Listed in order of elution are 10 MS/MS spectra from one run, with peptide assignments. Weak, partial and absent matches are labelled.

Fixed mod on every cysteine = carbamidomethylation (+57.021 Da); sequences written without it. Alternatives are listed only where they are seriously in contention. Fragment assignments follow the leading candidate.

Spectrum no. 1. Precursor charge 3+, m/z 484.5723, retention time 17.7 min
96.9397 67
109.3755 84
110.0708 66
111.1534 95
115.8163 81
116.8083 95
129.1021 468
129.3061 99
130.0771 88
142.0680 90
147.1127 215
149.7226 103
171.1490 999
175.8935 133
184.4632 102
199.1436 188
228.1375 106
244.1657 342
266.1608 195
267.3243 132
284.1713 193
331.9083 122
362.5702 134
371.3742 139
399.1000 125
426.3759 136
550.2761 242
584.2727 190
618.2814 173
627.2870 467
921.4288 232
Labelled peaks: 171.1490 is a2 | 129.1021 is y1-H2O | 627.2870 is y11++ | 550.2761 is y4 | 921.4288 is y7 | 147.1127 is y1 | 266.1608 is y2-H2O | 284.1713 is y2 | 199.1436 is b2 | 618.2814 is y11-H2O++ | 110.0708 is imm. H
Shortlist:
  VVSGSTGWQHEHK: 90%
Theoretical neutral mass: 1450.6953 Da; Share of listed intensity explained: 58%; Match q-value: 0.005; Residues whose order the peaks leave open: S3-T6, G7-Q9, H10-E11

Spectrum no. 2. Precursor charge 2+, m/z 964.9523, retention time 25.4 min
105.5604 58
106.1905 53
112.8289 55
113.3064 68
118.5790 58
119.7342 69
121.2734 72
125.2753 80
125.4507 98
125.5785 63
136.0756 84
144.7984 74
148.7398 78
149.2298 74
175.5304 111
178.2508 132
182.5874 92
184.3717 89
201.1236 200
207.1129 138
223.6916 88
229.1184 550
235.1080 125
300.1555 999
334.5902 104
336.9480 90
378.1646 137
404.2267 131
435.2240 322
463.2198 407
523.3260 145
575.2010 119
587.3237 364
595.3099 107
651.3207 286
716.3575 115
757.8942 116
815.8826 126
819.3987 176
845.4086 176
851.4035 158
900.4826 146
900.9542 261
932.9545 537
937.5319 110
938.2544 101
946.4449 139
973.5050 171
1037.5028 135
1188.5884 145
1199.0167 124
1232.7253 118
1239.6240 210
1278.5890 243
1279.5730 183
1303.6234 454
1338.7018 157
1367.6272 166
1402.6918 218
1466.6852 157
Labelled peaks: 300.1555 is b3 | 229.1184 is b2 | 932.9545 is prec-CH4SO++ | 1303.6234 is y11-CH4SO | 463.2198 is b4 | 587.3237 is y5-CH4SO | 435.2240 is a4 | 651.3207 is y5 | 1278.5890 is b11 | 1402.6918 is y12-CH4SO | 201.1236 is a2 | 845.4086 is y7-CH4SO | 973.5050 is y8-CH4SO | 1367.6272 is y11 | 1466.6852 is y12 | 1188.5884 is y10-CH4SO | 378.1646 is internal YVD | 1037.5028 is y8 | 136.0756 is imm. Y
Shortlist:
  VEAYVDNTKEEPM[Oxidation]M[Oxidation]LK: 90%
Theoretical neutral mass: 1927.8907 Da; Share of listed intensity explained: 55%; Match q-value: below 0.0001; Residues whose order the peaks leave open: V1-E2, D6-T8, K9-E11, P12-K16

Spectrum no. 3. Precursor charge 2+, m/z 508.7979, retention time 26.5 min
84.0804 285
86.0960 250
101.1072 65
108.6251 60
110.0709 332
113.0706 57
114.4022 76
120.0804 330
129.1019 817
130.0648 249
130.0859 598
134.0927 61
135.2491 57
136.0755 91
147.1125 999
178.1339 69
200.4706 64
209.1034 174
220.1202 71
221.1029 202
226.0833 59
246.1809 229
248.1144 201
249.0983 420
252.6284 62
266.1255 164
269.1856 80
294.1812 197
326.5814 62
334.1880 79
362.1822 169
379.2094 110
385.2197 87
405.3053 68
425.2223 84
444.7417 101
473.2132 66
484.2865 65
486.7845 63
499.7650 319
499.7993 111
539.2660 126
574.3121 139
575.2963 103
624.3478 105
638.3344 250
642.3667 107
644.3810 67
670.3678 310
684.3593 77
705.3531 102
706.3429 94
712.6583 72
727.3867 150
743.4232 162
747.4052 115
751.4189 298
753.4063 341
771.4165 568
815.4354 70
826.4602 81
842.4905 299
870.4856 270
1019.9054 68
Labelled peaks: 147.1125 is y1 | 129.1019 is y1-H2O | 130.0859 is y1-NH3 | 771.4165 is b6 | 753.4063 is b6-H2O | 670.3678 is b5 | 842.4905 is a7 | 84.0804 is imm. K-NH3 | 870.4856 is b7 | 86.0960 is imm. L/I | 246.1809 is y2 | 743.4232 is a6 | 747.4052 is y6 | 499.7993 is prec-H2O++ | 385.2197 is b3 | 484.2865 is b4 | 101.1072 is imm. K
Shortlist:
  LRDVWTVK: 99%
Theoretical neutral mass: 1015.5815 Da; Share of listed intensity explained: 48%; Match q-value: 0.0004; Residues whose order the peaks leave open: L1-R2
Likely also present: QHIVNMFK, 2+, precursor 508.77. Ions: 266.1255 is b2 | 294.1812 is y2 | 379.2094 is b3 | 425.2223 is y3 | 539.2660 is y4 | 638.3344 is y5 | 751.4189 is y6

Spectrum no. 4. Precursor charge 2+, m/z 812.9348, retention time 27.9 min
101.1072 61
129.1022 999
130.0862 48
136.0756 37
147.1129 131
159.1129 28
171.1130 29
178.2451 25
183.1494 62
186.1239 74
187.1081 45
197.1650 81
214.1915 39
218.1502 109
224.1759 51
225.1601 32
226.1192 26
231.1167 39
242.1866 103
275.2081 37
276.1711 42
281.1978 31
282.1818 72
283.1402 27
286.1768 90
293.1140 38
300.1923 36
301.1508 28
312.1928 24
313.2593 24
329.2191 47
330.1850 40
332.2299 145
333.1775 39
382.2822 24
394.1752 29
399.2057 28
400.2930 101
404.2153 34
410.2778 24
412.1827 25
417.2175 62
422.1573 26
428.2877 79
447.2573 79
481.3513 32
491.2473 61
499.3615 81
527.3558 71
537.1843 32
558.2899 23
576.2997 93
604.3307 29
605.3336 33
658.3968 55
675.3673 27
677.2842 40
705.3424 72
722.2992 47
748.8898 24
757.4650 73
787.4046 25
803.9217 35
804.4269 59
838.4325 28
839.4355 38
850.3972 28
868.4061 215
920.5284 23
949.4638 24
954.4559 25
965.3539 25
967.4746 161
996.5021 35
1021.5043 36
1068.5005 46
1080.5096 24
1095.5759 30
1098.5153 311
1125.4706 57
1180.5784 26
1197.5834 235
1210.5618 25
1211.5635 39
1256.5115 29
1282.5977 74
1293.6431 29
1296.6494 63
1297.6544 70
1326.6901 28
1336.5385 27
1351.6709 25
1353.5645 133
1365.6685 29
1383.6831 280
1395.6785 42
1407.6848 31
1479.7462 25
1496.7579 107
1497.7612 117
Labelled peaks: 129.1022 is y1-H2O | 1098.5153 is y9 | 1383.6831 is y12 | 1197.5834 is y10 | 868.4061 is y7 | 967.4746 is y8 | 332.2299 is y3 | 147.1129 is y1 | 1497.7612 is y13 13C | 1496.7579 is y13 | 242.1866 is b2 | 400.2930 is a4 | 576.2997 is y5 | 286.1768 is internal SVV | 499.3615 is a5 | 447.2573 is y4 | 428.2877 is b4 | 186.1239 is internal GK | 757.4650 is b7 | 282.1818 is internal LSV-H2O | 705.3424 is y6 | 527.3558 is b5 | 1297.6544 is y11 13C | 1296.6494 is y11 | 417.2175 is internal SVVM | 101.1072 is a1 | 804.4269 is prec-NH3++ | 658.3968 is b6 | 224.1759 is b2-H2O | 130.0862 is y1-NH3 | 329.2191 is b3 | 187.1081 is internal SV | 330.1850 is internal VVM | 214.1915 is a2 | 231.1167 is internal VM | 293.1140 is internal YE | 136.0756 is imm. Y | 275.2081 is y2 | 300.1923 is internal LSV | 225.1601 is b2-NH3 | 537.1843 is internal YEED | 1293.6431 is b11 | 1365.6685 is y12-H2O | 159.1129 is internal SV-CO | 850.3972 is y7-H2O | 301.1508 is internal DGK | 422.1573 is internal YEE | 1479.7462 is y13-NH3 | 1080.5096 is y9-H2O | 312.1928 is b3-NH3 | 410.2778 is b4-H2O | 949.4638 is y8-H2O | 748.8898 is y13++ | 920.5284 is b8 | 558.2899 is y5-H2O
Shortlist:
  KLSVVMVYEEDGKK: 99%
Theoretical neutral mass: 1623.8542 Da; Share of listed intensity explained: 74%; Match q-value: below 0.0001; Residues whose order the peaks leave open: none

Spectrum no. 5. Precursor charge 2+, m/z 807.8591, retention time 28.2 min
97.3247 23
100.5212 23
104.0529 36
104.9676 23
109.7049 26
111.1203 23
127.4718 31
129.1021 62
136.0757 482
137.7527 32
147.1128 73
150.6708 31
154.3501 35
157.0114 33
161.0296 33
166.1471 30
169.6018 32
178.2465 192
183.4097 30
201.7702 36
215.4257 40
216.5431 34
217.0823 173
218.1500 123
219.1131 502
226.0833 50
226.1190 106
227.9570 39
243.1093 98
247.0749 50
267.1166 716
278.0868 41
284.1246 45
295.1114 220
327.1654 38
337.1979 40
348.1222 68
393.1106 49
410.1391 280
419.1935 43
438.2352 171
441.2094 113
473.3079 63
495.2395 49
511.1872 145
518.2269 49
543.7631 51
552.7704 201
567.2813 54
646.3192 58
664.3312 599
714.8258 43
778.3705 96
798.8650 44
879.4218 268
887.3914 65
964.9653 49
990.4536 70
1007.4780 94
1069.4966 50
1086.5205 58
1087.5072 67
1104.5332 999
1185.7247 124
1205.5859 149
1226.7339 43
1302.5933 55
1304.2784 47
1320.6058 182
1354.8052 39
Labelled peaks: 1104.5332 is y10 | 267.1166 is a2 | 664.3312 is y6 | 136.0757 is imm. Y | 410.1391 is b3 | 879.4218 is y8 | 295.1114 is b2 | 552.7704 is y10++ | 1320.6058 is y12 | 217.0823 is internal DT | 438.2352 is y4 | 1205.5859 is y11 | 511.1872 is b4 | 218.1500 is y2 | 441.2094 is internal PQTN | 226.1190 is internal PQ | 778.3705 is y7 | 1007.4780 is y9 | 147.1128 is y1 | 990.4536 is y9-NH3 | 348.1222 is internal MDT | 1087.5072 is y10-NH3 | 129.1021 is y1-H2O | 1086.5205 is y10-H2O | 646.3192 is y6-H2O | 1302.5933 is y12-H2O | 567.2813 is y5 | 543.7631 is y10-H2O++ | 247.0749 is internal MD | 518.2269 is internal PEGYA | 495.2395 is y9-H2O++ | 284.1246 is internal PEG | 327.1654 is internal TPQ | 104.0529 is imm. M
Shortlist:
  YMDTPQTNPEGYAK: 99%
Theoretical neutral mass: 1613.7032 Da; Share of listed intensity explained: 74%; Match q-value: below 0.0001; Residues whose order the peaks leave open: Y1-M2, G11-Y12

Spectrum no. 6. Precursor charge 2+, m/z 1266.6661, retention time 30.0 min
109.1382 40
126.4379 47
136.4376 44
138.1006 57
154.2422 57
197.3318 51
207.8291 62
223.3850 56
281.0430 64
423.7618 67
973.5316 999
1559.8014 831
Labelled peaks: 973.5316 is b9 | 1559.8014 is y15
Shortlist:
  YANISITIPESQIADGISSVTQPK: 60%
  other: 40%

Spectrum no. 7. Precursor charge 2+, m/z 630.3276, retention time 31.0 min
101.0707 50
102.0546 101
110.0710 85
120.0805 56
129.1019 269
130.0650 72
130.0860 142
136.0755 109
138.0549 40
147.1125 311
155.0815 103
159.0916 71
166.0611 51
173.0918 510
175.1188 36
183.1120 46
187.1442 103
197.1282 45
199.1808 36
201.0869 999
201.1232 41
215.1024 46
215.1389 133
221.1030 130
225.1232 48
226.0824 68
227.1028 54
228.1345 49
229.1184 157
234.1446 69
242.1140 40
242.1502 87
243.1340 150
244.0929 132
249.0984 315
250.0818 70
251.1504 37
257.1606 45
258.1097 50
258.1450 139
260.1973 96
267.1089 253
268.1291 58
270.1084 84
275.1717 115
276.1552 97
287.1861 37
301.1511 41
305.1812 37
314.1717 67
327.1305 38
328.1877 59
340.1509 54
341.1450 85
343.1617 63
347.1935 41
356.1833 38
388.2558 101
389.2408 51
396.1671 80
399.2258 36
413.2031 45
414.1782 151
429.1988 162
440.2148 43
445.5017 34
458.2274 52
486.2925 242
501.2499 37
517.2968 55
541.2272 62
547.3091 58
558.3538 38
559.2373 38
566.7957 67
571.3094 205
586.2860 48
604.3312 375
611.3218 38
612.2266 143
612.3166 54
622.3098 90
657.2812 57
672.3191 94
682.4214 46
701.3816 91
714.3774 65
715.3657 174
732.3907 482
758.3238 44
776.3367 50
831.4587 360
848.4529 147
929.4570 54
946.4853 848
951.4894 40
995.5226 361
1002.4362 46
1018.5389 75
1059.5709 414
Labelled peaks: 201.0869 is b2 | 946.4853 is y8 | 173.0918 is a2 | 732.3907 is y6 | 1059.5709 is y9 | 604.3312 is y5 | 831.4587 is y7 | 147.1125 is y1 | 129.1019 is y1-H2O | 715.3657 is y6-NH3 | 429.1988 is b4 | 229.1184 is internal ID | 243.1340 is internal EI | 130.0860 is y1-NH3 | 258.1450 is y2-NH3 | 215.1389 is internal EI-CO | 275.1717 is y2 | 388.2558 is y3 | 102.0546 is imm. E | 242.1502 is internal LQ | 314.1717 is b3 | 714.3774 is y6-H2O | 343.1617 is internal DVQ | 328.1877 is internal IDV | 517.2968 is y4 | 929.4570 is y8-NH3 | 458.2274 is internal QSEL | 101.0707 is imm. Q | 228.1345 is internal VQ | 225.1232 is internal EI-H2O | 215.1024 is internal DV | 257.1606 is y2-H2O | 201.1232 is internal ID-CO
Shortlist:
  AEIDVQSELQK: 99%
Theoretical neutral mass: 1258.6405 Da; Share of listed intensity explained: 56%; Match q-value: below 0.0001; Residues whose order the peaks leave open: A1-E2

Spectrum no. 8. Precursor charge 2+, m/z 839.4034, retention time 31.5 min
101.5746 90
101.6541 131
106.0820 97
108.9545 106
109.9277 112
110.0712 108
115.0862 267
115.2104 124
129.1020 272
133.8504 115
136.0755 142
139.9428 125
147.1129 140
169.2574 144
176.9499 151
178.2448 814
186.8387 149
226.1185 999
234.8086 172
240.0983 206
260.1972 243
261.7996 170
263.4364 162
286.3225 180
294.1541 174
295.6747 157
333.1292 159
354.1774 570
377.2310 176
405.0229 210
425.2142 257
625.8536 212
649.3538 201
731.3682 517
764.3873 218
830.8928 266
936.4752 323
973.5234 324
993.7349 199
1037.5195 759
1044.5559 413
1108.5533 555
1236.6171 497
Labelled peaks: 1037.5195 is y9 | 354.1774 is internal PQQ | 1108.5533 is y10 | 731.3682 is y13++ | 1236.6171 is y11 | 1044.5559 is y10-CH4SO | 973.5234 is y9-CH4SO | 936.4752 is y8 | 129.1020 is y1-H2O | 830.8928 is prec-NH3++ | 425.2142 is internal PQQA | 260.1972 is y2 | 764.3873 is y6 | 649.3538 is y5 | 147.1129 is y1
Shortlist:
  DTPQQATATDM[Oxidation]EILK: 99%
Theoretical neutral mass: 1676.7927 Da; Share of listed intensity explained: 49%; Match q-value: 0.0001; Residues whose order the peaks leave open: D1-T2, P3-Q4, A8-T9, M11-I13

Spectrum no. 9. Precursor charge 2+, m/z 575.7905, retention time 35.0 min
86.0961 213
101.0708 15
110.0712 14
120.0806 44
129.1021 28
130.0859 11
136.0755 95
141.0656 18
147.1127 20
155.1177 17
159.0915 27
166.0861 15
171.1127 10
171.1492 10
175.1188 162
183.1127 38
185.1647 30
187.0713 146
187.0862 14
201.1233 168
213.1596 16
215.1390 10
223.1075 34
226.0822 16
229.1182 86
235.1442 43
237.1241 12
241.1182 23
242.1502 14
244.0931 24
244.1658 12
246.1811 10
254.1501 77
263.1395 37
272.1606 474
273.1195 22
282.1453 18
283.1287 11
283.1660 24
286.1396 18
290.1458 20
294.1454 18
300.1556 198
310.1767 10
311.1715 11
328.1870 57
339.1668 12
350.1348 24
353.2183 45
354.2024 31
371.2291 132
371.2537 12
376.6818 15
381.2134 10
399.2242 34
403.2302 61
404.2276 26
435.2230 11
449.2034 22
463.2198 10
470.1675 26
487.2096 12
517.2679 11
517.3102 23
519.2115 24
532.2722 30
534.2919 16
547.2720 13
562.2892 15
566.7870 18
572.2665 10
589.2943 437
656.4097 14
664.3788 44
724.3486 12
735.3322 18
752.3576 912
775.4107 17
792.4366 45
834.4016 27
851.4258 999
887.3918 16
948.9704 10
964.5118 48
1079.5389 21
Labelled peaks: 851.4258 is y7 | 752.3576 is y6 | 272.1606 is a3 | 589.2943 is y5 | 86.0961 is imm. L/I | 300.1556 is b3 | 201.1233 is internal DI-CO | 175.1188 is y1 | 187.0713 is b2 | 371.2291 is a4 | 136.0755 is imm. Y | 229.1182 is internal DI | 403.2302 is y3 | 328.1870 is internal DIV | 964.5118 is y8 | 235.1442 is internal VY-CO | 263.1395 is internal VY | 399.2242 is b4 | 532.2722 is y4 | 185.1647 is internal IV-CO | 834.4016 is y7-NH3 | 350.1348 is internal YGE | 273.1195 is y2-NH3 | 449.2034 is internal VYGE | 1079.5389 is y9 | 290.1458 is y2 | 566.7870 is prec-H2O++ | 282.1453 is b3-H2O | 735.3322 is y6-NH3 | 534.2919 is a5 | 213.1596 is internal IV | 376.6818 is y6++ | 562.2892 is b5 | 572.2665 is y5-NH3 | 381.2134 is b4-H2O | 463.2198 is internal YGEI
Shortlist:
  ADIVYGEIDR: 99%
Theoretical neutral mass: 1149.5666 Da; Share of listed intensity explained: 82%; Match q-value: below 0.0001; Residues whose order the peaks leave open: none

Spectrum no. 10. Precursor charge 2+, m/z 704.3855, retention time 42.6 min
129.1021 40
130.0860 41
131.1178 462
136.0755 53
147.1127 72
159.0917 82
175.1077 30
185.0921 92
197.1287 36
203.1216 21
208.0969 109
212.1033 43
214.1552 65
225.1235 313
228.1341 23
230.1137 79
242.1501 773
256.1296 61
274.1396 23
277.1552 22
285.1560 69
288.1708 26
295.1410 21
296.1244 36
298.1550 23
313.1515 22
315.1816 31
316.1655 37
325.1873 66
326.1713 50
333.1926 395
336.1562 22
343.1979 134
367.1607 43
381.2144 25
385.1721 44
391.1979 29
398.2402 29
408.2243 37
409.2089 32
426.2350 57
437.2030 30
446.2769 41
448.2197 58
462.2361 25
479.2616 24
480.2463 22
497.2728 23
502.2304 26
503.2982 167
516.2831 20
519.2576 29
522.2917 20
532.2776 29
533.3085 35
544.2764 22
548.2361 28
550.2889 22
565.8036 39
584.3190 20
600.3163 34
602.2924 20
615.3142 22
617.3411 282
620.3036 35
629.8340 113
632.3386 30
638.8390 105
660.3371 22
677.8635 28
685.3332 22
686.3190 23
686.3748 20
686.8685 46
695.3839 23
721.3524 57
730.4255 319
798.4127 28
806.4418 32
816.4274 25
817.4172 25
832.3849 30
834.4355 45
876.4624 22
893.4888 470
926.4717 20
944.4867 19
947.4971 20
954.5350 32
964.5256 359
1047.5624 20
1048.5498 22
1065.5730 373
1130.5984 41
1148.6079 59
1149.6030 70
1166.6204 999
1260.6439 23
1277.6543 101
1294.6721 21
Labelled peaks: 1166.6204 is y10 | 242.1501 is b2 | 893.4888 is y7 | 333.1926 is y2 | 1065.5730 is y9 | 964.5256 is y8 | 730.4255 is y6 | 225.1235 is b2-NH3 | 617.3411 is y5 | 503.2982 is y4 | 343.1979 is b3 | 638.8390 is y11-H2O++ | 1277.6543 is y11-NH3 | 159.0917 is imm. W | 230.1137 is internal QT | 147.1127 is y1 | 1149.6030 is y10-NH3 | 285.1560 is internal LNG | 325.1873 is b3-H2O | 214.1552 is a2 | 256.1296 is internal TTA-H2O | 1148.6079 is y10-H2O | 448.2197 is internal YLNG | 426.2350 is b4-H2O | 136.0755 is imm. Y | 326.1713 is b3-NH3 | 212.1033 is internal QT-H2O | 130.0860 is y1-NH3 | 446.2769 is y3 | 129.1021 is y1-H2O | 316.1655 is y2-NH3 | 600.3163 is y5-NH3 | 315.1816 is y2-H2O | 437.2030 is internal TTAY | 391.1979 is internal YLN | 398.2402 is internal LNGI | 462.2361 is internal AYLN | 497.2728 is b5-H2O | 274.1396 is internal TTA | 695.3839 is prec-H2O++ | 228.1341 is internal LN | 336.1562 is internal TAY | 1048.5498 is y9-NH3 | 277.1552 is internal YL | 660.3371 is b6-H2O | 876.4624 is y7-NH3 | 1294.6721 is y11 | 947.4971 is y8-NH3 | 1047.5624 is y9-H2O | 944.4867 is b9-H2O
Shortlist:
  LQTTAYLNGIWK: 99%
Theoretical neutral mass: 1406.7558 Da; Share of listed intensity explained: 75%; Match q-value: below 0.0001; Residues whose order the peaks leave open: none

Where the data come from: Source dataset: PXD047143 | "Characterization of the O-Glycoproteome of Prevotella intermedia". Taxonomy: Prevotella intermedia ATCC 25611 = DSM 20706. Sample details: strain: ATCC 25611. The digest was prepared with trypsin. The peptides were measured on Orbitrap Fusion Lumos.